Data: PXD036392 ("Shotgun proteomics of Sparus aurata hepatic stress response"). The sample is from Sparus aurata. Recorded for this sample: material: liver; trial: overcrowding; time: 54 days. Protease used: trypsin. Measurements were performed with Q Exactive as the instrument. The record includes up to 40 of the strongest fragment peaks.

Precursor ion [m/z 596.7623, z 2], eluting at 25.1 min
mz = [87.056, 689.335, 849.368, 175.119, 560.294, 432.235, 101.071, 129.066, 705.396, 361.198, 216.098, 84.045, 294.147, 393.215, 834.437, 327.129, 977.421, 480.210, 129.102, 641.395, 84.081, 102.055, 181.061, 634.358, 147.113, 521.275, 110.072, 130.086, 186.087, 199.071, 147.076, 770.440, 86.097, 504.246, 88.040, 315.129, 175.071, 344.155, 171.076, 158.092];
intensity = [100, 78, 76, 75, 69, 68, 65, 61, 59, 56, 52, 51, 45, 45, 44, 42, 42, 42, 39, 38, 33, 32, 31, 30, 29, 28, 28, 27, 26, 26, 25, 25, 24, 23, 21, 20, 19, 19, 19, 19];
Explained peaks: y1 +R 175.12, y2 +W 361.20, y3 +A 432.24, y4 +Q 560.29, y5 +E 689.34, y6 +C[+57.0215] 849.37, y7 +Q 977.42, b2 +TN 216.10, b3 +Q 344.16, y1-17 158.09, y7-18^2 480.21, b2-17 199.07, b3-17 327.13, immonium E-18 84.05, immonium N 87.06, immonium Q 101.07, immonium E 102.06
Best match: TNQC[+57.0215]EQAWR (prob. 0.99)
Mods: carbamidomethylation on C4
Elemental formula: C48H73N17O17S
Precursor error: +0.8 ppm
Share of listed intensity explained: 55%
Backbone bonds with an ion: 7 of 8
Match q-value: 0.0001
Species: Sparus aurata
Neutral mass: 1191.510 Da
Residues whose order the peaks leave open: T1-N2
Probable co-eluting peptide: SSNAEAIQVM[+15.9949]K, 2+, precursor 597.30. Ions: y1 147.11, b2 175.07, y2 294.15, y3 393.22, y4 521.28, y5 634.36, y6 705.40, y7 834.44